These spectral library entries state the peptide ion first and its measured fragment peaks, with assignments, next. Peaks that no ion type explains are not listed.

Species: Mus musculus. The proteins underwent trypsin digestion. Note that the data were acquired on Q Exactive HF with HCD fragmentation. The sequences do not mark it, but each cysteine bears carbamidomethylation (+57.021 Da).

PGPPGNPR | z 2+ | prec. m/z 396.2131
127.0864 24 a2
155.0811 73 b2
175.1186 40 y1
255.1452 11 y2-NH3
270.6463 23 y5++
319.1734 86 y6++
540.2879 100 y5
637.3403 24 y6
694.3618 54 y7
Chance of being right: 98%